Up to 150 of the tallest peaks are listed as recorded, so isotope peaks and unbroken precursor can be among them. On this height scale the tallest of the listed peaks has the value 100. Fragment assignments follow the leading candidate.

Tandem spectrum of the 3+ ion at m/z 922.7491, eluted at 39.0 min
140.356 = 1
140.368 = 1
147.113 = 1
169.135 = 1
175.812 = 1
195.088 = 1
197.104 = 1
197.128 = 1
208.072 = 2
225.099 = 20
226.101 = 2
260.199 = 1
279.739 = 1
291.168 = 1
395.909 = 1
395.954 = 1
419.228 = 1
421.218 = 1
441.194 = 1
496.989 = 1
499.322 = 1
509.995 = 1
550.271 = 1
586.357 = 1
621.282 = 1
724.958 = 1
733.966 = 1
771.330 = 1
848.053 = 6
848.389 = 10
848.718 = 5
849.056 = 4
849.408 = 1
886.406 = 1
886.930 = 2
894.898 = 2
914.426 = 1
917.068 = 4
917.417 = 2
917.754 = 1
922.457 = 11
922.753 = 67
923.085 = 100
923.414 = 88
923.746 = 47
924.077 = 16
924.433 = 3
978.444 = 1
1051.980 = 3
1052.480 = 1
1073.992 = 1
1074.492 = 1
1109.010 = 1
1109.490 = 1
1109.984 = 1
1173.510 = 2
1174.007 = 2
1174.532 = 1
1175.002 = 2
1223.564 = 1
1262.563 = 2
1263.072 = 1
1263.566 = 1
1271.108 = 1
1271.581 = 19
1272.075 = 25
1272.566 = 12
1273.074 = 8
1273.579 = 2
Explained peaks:
147.113	y1
169.135	internal PV-CO
197.104	a2
197.128	internal PV
225.099	b2
226.101	b2 isotope
291.168	y3
419.228	y4
421.218	b4
550.271	b5
621.282	y6
848.053	y24^3
848.389	y24^3 isotope
848.718	y24^3 2nd isotope
849.056	y24^3 3rd isotope
849.408	y8
886.406	y16^2
894.898	b17^2
917.068	precursor-NH3^3
922.753	precursor^3
923.085	precursor^3 isotope
923.414	precursor^3 2nd isotope
923.746	precursor^3 3rd isotope
978.444	y9
1109.010	y21^2
1173.510	y22^2
1174.007	y22^2 isotope
1174.532	b22^2
1262.563	y24-H2O^2
1263.072	y24-H2O^2 isotope
1263.566	y24-H2O^2 2nd isotope
1271.581	y24^2
1272.075	y24^2 isotope
1272.566	y24^2 2nd isotope
1273.074	y24^2 3rd isotope
Candidate: SHPVEDGGTDNPAFNHIELN(deam)SDQSGK
Confidence in the match: strong, 90%
Modified residues: deamidation on N20 | Calculated monoisotopic mass: 2765.2165 Da | Explained intensity: 88% | Backbone bonds with an ion: 10 of 25 | Protein match: Sodium-coupled monocarboxylate transporter 1 (SLC5A8, Q8N695) | Taxon: Homo sapiens | Measured neutral mass: 2765.225 Da | Residues whose order the peaks leave open: S1-H2, P3-V4, D6-D10, N11-I17, L19-N20, S21-D22, S24-G25

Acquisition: Biological source: Homo sapiens. The protease here was trypsin. Fragmentation by HCD.